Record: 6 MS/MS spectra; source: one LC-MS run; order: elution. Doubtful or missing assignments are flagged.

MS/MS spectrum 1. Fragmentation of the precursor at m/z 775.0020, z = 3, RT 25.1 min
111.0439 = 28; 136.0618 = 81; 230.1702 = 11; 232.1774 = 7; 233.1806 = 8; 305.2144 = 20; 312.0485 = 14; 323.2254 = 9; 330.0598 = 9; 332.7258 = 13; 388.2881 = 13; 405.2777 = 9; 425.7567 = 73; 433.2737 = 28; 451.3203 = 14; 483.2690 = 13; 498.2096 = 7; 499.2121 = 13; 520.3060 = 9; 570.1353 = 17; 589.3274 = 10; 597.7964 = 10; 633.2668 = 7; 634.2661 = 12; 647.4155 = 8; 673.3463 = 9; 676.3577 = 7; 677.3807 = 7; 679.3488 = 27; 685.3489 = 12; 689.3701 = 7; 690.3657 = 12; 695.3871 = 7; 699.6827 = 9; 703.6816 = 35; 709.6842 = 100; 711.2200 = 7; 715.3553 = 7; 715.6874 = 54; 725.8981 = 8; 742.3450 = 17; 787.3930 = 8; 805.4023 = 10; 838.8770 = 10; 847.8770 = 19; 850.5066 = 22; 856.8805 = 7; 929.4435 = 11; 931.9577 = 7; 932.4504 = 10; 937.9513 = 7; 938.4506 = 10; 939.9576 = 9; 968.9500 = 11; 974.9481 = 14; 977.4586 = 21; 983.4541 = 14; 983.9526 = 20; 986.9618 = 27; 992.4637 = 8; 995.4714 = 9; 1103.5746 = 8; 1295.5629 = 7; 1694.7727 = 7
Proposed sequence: [TMTpro]-QSS[Phospho]SEQC[Carbamidomethyl]S[Phospho]DGEGRK[TMTpro]
Confidence: fair, 65%
Not ruled out: [TMTpro]-QSSS[Phospho]EQC[Carbamidomethyl]S[Phospho]DGEGRK[TMTpro] (speculative, 35%)
Protein's organism: Homo sapiens
Peak annotations (top candidate):
ion	m/z
y1 +K[TMTpro]	451.3203
y3++ +GR	332.7258
y5 +GE	850.5066
y5++	425.7567
y6++ +D	483.2690
b1 +[TMTpro]-Q	433.2737
b2 +S	520.3060
y3-NH3	647.4155
y8-H3PO4++	597.7964
b3-H3PO4	589.3274
b4-H3PO4	676.3577
b5-H3PO4	805.4023
a1	405.2777
precursor-H3PO4+++	742.3450
intact tag	305.2144

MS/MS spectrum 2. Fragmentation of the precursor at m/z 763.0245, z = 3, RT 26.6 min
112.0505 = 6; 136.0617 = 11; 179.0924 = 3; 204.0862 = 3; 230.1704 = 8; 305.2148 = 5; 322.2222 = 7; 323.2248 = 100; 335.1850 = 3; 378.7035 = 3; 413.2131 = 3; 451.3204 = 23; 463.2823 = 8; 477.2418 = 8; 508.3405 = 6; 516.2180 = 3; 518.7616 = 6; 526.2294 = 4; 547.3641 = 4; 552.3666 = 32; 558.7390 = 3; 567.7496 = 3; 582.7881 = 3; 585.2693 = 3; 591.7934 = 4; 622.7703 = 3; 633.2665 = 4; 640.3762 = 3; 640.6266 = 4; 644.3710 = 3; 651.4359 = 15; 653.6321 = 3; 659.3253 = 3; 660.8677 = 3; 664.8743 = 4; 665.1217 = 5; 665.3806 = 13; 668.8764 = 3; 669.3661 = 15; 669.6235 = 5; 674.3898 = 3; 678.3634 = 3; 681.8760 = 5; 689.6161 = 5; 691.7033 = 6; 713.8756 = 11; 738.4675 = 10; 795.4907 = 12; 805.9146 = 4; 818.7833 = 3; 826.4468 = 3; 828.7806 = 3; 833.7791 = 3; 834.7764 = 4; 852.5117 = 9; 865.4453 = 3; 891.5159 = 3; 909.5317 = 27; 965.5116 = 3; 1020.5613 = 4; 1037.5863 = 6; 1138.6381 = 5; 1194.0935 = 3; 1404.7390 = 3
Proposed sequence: [TMTpro]-ASS[Phospho]HSS[Phospho]QTQGGGSVTK[TMTpro]
Confidence: tentative, 60%
Not ruled out: [TMTpro]-ASS[Phospho]HS[Phospho]SQTQGGGSVTK[TMTpro] (speculative, 25%); [TMTpro]-ASSHS[Phospho]S[Phospho]QTQGGGSVTK[TMTpro] (speculative, 15%)
Protein's organism: Homo sapiens
Peak annotations (top candidate):
ion	m/z
y1 +K[TMTpro]	451.3204
y2 +T	552.3666
y3 +V	651.4359
y4 +S	738.4675
y5 +G	795.4907
y6 +G	852.5117
y7 +G	909.5317
y8 +Q	1037.5863
y9 +T	1138.6381
b2 +[TMTpro]-AS	463.2823
y7-H2O	891.5159
y8-NH3	1020.5613
b4-H3PO4	669.3661
b4-H3PO4++	335.1850
b5-H3PO4++	378.7035
b7-H3PO4++	526.2294
intact tag	305.2148

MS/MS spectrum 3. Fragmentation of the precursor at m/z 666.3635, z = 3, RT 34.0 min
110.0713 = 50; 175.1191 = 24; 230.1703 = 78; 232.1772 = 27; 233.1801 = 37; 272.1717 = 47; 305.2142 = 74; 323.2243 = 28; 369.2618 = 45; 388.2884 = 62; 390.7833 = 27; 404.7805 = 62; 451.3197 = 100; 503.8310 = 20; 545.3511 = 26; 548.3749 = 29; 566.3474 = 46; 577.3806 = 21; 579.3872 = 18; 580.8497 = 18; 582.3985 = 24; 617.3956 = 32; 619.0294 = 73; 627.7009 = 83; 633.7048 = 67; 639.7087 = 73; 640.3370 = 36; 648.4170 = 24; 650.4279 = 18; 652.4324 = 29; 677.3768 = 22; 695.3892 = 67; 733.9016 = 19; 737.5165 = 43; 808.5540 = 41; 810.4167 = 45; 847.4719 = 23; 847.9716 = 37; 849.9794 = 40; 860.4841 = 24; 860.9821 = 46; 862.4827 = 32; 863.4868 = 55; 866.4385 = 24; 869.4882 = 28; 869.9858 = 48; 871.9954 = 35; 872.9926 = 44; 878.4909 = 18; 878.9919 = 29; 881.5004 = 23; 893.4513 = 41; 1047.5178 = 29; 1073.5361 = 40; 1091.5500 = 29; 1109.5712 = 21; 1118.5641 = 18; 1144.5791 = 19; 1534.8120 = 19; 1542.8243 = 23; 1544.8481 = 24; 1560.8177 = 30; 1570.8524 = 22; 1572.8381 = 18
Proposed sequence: [TMTpro]-K[TMTpro]APTT[Phospho]DEDK[TMTpro]
Confidence: good, 95%
Theoretical neutral mass: 1996.0700 Da
Peak annotations:
ion	m/z
y1 +K[TMTpro]	451.3197
y2 +D	566.3474
y3 +E	695.3892
y4 +D	810.4167
b1 +[TMTpro]-K[TMTpro]	737.5165
b1++	369.2618
b2 +A	808.5540
b2++	404.7805
b4++ +PT	503.8310
y3-H2O	677.3768
y5-H3PO4	893.4513
y7-H3PO4	1091.5500
b5-H3PO4++	545.3511
precursor-H3PO4+++	633.7048
intact tag	305.2142

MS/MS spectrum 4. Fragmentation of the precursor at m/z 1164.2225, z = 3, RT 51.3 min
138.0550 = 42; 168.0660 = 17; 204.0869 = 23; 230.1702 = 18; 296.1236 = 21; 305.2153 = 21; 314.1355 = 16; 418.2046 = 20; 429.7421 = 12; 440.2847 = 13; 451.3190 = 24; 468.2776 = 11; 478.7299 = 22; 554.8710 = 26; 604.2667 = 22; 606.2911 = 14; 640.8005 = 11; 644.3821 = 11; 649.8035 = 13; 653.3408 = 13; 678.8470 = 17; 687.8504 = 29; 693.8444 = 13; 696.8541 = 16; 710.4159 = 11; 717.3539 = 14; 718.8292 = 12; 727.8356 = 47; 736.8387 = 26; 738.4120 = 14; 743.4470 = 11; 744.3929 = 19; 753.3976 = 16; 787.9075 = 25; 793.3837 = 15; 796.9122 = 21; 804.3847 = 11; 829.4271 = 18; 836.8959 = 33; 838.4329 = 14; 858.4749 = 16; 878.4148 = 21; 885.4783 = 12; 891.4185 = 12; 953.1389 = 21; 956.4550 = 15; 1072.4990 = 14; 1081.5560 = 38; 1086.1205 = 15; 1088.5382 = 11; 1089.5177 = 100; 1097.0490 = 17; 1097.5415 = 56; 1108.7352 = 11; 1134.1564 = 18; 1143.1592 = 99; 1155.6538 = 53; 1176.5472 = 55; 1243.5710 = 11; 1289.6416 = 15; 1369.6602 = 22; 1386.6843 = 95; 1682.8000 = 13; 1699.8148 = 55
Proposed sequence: [TMTpro]-RNS[Phospho]VDTATSSSLSTPSEPLSPTSSLGEERN
Confidence: firm, 99%
Theoretical neutral mass: 3489.6433 Da; Protein's organism: Homo sapiens
Peak annotations:
ion	m/z
y3 +ERN	418.2046
y5 +GE	604.2667
y6 +L	717.3539
y7 +S	804.3847
y8 +S	891.4185
y10 +PT	1089.5177
y11 +S	1176.5472
y12 +L	1289.6416
y13 +P	1386.6843
y13++	693.8444
y16 +PSE	1699.8148
b5	956.4550
b5++	478.7299
y10-NH3	1072.4990
y13-NH3	1369.6602
y16-NH3	1682.8000
b3-H3PO4	644.3821
b4-H3PO4	743.4470
b5-H3PO4	858.4749
b5-H3PO4++	429.7421
b8-H2O++	606.2911
b9-H2O++	649.8035
b10-H3PO4++	653.3408
b11-H3PO4++	696.8541
b11-H2O++	736.8387
b12-H3PO4++	753.3976
b12-H2O++	793.3837
b13-H3PO4++	796.9122
b13-H2O++	836.8959
internal PSE-H2O	296.1236
internal PSE	314.1355
intact tag	305.2153

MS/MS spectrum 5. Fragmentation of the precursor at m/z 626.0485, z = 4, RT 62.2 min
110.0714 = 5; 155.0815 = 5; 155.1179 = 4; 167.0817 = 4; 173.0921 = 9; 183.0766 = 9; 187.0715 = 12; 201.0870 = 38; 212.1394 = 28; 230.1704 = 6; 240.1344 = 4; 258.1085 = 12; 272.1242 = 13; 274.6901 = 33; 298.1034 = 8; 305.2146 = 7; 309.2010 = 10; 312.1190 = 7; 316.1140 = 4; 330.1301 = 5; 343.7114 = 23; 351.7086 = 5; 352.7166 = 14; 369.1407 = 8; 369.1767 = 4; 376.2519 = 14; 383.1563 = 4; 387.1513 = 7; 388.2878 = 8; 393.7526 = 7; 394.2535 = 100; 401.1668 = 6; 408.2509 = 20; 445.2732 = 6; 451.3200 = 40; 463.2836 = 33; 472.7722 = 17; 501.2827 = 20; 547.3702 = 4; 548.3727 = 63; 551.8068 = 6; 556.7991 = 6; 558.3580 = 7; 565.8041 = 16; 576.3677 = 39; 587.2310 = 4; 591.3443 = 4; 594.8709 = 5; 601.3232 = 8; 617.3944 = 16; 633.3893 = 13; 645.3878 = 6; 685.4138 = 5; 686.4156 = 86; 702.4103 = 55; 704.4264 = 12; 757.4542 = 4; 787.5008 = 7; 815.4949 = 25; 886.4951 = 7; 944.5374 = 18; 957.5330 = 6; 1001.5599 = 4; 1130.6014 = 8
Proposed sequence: [TMTpro]-ASLGS[Phospho]LEGEAEAEASS[Phospho]PK[TMTpro]
Confidence: firm, 99%
Theoretical neutral mass: 2500.1632 Da; Protein's organism: Homo sapiens
Peak annotations:
ion	m/z
y1 +K[TMTpro]	451.3200
y2 +P	548.3727
y2++	274.6901
b1 +[TMTpro]-A	376.2519
b2 +S	463.2836
b3 +L	576.3677
b4 +G	633.3893
y3-H3PO4	617.3944
y3-H3PO4++	309.2010
y4-H3PO4	704.4264
y4-H3PO4++	352.7166
b2-H2O	445.2732
b3-H2O	558.3580
b5-H3PO4	702.4103
b6-H3PO4	815.4949
b7-H3PO4	944.5374
b8-H3PO4	1001.5599
b9-H3PO4	1130.6014
internal EA-CO	173.0921
internal EA-H2O	183.0766
internal EG	187.0715
internal EA	201.0870
internal GEA	258.1085
internal AEA	272.1242
internal EGE-H2O	298.1034
internal EAE-H2O	312.1190
internal EGE	316.1140
internal EAE	330.1301
internal EGEA	387.1513
internal EAEA	401.1668
intact tag	305.2146

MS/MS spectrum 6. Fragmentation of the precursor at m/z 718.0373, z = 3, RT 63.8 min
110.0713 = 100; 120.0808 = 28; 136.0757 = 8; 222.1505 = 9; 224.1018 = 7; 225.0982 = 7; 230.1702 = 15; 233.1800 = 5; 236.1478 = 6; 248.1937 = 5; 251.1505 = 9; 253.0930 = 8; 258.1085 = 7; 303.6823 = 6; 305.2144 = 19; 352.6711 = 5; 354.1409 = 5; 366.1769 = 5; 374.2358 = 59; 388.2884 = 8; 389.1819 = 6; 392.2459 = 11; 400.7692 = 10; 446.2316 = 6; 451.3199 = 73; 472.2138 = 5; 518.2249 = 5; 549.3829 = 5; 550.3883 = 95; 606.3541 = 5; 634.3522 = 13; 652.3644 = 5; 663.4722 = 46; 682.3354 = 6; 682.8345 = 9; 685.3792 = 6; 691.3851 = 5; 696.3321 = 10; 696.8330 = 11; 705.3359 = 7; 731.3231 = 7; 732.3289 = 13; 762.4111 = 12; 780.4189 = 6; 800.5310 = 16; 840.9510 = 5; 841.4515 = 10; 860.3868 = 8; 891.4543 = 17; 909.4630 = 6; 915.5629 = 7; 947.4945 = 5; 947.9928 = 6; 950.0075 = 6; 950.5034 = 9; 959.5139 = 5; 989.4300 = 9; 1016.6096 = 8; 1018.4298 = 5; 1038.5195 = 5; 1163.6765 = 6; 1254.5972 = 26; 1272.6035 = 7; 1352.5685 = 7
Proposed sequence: [TMTpro]-S[Phospho]PYQEFTDHLVK[TMTpro]
Confidence: firm, 99%
Theoretical neutral mass: 2151.0899 Da; Protein's organism: Homo sapiens
Peak annotations:
ion	m/z
y1 +K[TMTpro]	451.3199
y2 +V	550.3883
y3 +L	663.4722
y4 +H	800.5310
y4++	400.7692
y5 +D	915.5629
y6 +T	1016.6096
y7 +F	1163.6765
y11++	840.9510
b1 +[TMTpro]-S[Phospho]	472.2138
b3 +PY	732.3289
b4 +Q	860.3868
b5 +E	989.4300
b8 +FTD	1352.5685
b3-H3PO4	634.3522
b4-H3PO4	762.4111
b5-H3PO4	891.4543
b6-H3PO4	1038.5195
b8-H3PO4	1254.5972
b9-H3PO4++	696.3321
precursor-H3PO4+++	685.3792
internal DH-CO	225.0982
internal HL	251.1505
internal DH	253.0930
internal QE	258.1085
internal TDH	354.1409
internal DHL	366.1769
internal PYQ	389.1819
internal PYQE	518.2249
imm H	110.0713
imm F	120.0808
imm Y	136.0757
intact tag	305.2144
b9-H3PO4++ isotope	696.8330

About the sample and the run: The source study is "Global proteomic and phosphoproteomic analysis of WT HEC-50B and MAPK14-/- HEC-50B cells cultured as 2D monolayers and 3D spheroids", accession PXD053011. The material is from Homo sapiens. Enzymatic digestion was performed using trypsin. Acquired on Orbitrap Exploris 480 with HCD.